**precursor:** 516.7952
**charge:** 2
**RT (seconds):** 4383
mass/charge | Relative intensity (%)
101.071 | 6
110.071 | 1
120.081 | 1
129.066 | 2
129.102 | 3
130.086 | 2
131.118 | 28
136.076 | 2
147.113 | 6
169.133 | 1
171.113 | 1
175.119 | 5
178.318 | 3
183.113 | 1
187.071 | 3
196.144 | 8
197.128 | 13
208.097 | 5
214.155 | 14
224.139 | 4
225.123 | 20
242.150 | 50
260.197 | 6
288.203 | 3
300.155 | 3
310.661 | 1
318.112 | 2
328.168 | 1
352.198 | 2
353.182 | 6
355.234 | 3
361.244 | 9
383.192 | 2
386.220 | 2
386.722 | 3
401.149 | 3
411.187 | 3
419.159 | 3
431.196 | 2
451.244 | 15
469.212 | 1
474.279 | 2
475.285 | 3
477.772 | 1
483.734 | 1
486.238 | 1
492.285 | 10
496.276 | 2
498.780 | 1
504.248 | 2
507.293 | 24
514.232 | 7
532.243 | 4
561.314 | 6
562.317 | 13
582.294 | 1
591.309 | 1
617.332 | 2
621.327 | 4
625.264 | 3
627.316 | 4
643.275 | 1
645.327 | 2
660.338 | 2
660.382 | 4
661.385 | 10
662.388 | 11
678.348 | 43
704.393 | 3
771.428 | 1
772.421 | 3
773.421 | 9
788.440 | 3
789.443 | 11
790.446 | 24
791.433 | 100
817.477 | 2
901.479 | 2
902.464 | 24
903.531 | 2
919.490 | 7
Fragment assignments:
* 147.113 = y1
* 260.197 = y2
* 361.244 = y3
* 492.285 = y4
* 621.327 = y5
* 678.348 = y6
* 791.433 = y7
* 919.490 = y8
* 242.150 = b2
* 355.234 = b3
* 129.102 = y1-H2O
* 130.086 = y1-NH3
* 474.279 = y4-H2O
* 660.338 = y6-H2O
* 773.421 = y7-H2O
* 901.479 = y8-H2O
* 902.464 = y8-NH3
* 451.244 = y8-H2O++
* 224.139 = b2-H2O
* 225.123 = b2-NH3
* 214.155 = a2
* 171.113 = int LG
* 187.071 = int GE
* 300.155 = int LGE
* 318.112 = int GEM
* 419.159 = int GEMT
* 431.196 = int LGEM
* 101.071 = imm(Q)
Likeliest peptide: LQLGEMTLK (0.90)
Formula: C45H81N11O14S
Mass error: +7.1 ppm
Measured neutral mass: 1031.576 Da
Peptide ends: one end was not made by the enzyme

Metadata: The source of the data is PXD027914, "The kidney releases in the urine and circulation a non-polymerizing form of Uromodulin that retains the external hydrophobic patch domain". Recorded for this sample: organism: Homo sapiens; method: Orbitrap Fusion Lumos, trypsin digest, EThcD. Enzyme: trypsin. Tandem mass spectra were obtained by HCD.